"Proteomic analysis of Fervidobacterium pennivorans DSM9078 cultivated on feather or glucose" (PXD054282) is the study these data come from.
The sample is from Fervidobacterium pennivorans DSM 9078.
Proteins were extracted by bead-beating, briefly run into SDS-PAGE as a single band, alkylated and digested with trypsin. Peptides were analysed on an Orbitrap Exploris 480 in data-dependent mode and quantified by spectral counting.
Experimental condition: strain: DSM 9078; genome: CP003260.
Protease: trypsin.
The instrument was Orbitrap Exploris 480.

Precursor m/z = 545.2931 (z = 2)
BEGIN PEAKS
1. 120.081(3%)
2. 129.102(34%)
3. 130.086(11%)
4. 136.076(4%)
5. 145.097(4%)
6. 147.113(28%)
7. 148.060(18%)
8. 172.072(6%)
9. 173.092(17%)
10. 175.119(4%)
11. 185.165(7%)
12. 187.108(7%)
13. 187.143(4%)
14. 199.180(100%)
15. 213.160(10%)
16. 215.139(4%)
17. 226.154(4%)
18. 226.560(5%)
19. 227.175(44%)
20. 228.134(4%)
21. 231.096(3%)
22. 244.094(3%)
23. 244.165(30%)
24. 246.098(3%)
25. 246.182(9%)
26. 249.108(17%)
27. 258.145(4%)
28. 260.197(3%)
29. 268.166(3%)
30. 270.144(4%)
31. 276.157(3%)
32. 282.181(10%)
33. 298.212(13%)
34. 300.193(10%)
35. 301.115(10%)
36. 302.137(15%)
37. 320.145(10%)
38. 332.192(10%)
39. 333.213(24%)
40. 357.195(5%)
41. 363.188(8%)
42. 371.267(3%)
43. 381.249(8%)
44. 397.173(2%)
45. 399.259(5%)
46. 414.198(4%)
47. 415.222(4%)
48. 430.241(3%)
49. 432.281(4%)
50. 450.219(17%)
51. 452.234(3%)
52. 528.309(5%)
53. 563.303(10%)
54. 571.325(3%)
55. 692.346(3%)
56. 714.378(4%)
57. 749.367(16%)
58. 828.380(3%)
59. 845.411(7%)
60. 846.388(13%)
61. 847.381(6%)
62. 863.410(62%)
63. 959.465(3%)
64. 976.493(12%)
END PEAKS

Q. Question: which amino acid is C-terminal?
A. That is lysine (K).

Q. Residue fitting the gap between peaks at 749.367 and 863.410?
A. Delta = 114.043; match: asparagine (N) (residue mass 114.043).

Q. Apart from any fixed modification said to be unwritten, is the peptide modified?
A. No modifications to list.

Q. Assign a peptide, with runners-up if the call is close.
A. IINGEISSEK
Reliability: 99%

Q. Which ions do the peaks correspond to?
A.
  129.102 y1-H2O
  130.086 y1-NH3
  147.113 y1
  172.072 NG internal
  199.180 a2
  227.175 b2
  228.134 IN internal
  258.145 y2-H2O
  276.157 y2
  301.115 NGE internal
  363.188 y3
  414.198 INGE internal
  450.219 y4
  563.303 y5
  692.346 y6
  749.367 y7
  846.388 y8-NH3
  863.410 y8
  959.465 y9-NH3
  976.493 y9

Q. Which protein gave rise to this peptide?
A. HIT family hydrolase, diadenosine tetraphosphate hydrolase (Ferpe_1789, H9UE99), residues 9 to 18.